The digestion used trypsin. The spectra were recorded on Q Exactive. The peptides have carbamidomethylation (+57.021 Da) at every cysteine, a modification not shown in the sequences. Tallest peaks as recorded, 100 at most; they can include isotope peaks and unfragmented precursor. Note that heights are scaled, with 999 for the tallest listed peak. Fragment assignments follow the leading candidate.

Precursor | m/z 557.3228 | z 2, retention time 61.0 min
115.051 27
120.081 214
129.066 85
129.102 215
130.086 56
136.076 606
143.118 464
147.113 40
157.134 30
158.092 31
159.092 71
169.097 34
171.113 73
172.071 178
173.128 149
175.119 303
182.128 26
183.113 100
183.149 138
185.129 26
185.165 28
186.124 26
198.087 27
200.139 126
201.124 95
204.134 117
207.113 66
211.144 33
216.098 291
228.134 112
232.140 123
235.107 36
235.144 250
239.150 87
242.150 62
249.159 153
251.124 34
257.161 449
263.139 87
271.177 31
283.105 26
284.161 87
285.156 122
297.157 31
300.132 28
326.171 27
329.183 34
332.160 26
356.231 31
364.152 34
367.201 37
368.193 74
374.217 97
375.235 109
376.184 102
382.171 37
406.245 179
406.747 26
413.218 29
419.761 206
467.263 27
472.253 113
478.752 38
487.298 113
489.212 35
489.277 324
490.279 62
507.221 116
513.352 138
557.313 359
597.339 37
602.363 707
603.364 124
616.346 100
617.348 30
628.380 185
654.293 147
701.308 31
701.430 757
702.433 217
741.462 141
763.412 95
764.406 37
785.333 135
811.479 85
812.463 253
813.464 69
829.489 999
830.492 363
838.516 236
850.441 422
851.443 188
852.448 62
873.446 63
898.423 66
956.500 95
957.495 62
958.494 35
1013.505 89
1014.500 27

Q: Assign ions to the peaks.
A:
* 175.119 = y1 +R
* 375.235 = y3 +SL
* 489.277 = y4 +N
* 602.363 = y5 +I
* 701.430 = y6 +V
* 829.489 = y7 +Q
* 115.051 = b2 +GG
* 172.071 = b3 +G
* 285.156 = b4 +I
* 413.218 = b5 +Q
* 158.092 = y1-NH3
* 271.177 = y2-NH3
* 472.253 = y4-NH3
* 811.479 = y7-H2O
* 812.463 = y7-NH3
* 406.245 = y7-H2O 2+
* 257.161 = a4
* 228.134 = int(GGI)
* 406.747 = y7-H2O 2+ 13C
* 490.279 = y4 13C
* 603.364 = y5 13C
* 702.433 = y6 13C
* 813.464 = y7-NH3 13C
* 830.492 = y7 13C

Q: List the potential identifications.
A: GGGIQVINSLR (high)
Likely interfering peptide: YLPLDLRPK, 2+, precursor 557.83. Ions: y1 147.113, y4 513.352, y5 628.380, y6 741.462, y7 838.516